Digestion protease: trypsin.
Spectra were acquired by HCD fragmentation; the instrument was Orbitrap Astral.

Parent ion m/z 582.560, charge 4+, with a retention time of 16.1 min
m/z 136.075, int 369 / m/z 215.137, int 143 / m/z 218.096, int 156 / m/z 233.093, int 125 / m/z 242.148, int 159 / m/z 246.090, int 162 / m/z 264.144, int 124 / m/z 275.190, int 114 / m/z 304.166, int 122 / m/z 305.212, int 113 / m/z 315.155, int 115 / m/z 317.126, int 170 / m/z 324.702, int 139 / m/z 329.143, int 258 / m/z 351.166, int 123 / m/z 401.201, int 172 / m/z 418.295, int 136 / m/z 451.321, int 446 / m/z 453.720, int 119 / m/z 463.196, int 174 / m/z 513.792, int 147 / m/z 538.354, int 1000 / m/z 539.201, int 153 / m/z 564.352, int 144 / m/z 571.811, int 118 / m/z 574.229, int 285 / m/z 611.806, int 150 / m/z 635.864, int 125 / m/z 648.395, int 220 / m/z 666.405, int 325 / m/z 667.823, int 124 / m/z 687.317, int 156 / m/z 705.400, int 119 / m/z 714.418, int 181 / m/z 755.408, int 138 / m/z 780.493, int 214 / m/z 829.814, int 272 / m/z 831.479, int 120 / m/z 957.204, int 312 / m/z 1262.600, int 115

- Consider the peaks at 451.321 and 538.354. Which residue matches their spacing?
  Delta = 87.033; match: serine (S) (residue mass 87.032).

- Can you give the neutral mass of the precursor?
  Taking the proton mass 1.00728 off the m/z and then multiplying by 4 gives 2326.211 Da.

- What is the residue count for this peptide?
  17 residues long.

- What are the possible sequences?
  NMAEQIIQEIYSQIQSK(tmtpro)
Match probability: 99%

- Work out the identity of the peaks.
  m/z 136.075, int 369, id Imm-Y / m/z 215.137, int 143, id ? / m/z 218.096, int 156, id a2 / m/z 233.093, int 125, id ? / m/z 242.148, int 159, id QI internal / m/z 246.090, int 162, id b2 / m/z 264.144, int 124, id ? / m/z 275.190, int 114, id ? / m/z 304.166, int 122, id ? / m/z 305.212, int 113, id cleaved tag / m/z 315.155, int 115, id ? / m/z 317.126, int 170, id b3 / m/z 324.702, int 139, id y3-H2O++ / m/z 329.143, int 258, id AEQ internal / m/z 351.166, int 123, id ? / m/z 401.201, int 172, id ? / m/z 418.295, int 136, id ? / m/z 451.321, int 446, id y1 / m/z 453.720, int 119, id ? / m/z 463.196, int 174, id ? / m/z 513.792, int 147, id ? / m/z 538.354, int 1000, id y2 / m/z 539.201, int 153, id ? / m/z 564.352, int 144, id ? / m/z 571.811, int 118, id ? / m/z 574.229, int 285, id b5 / m/z 611.806, int 150, id ? / m/z 635.864, int 125, id y8++ / m/z 648.395, int 220, id y3-H2O / m/z 666.405, int 325, id y3 / m/z 667.823, int 124, id ? / m/z 687.317, int 156, id b6 / m/z 705.400, int 119, id ? / m/z 714.418, int 181, id ? / m/z 755.408, int 138, id y10-H2O++ / m/z 780.493, int 214, id ? / m/z 829.814, int 272, id ? / m/z 831.479, int 120, id ? / m/z 957.204, int 312, id ? / m/z 1262.600, int 115, id ?

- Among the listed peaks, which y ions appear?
  y1, y2, y3 and y8.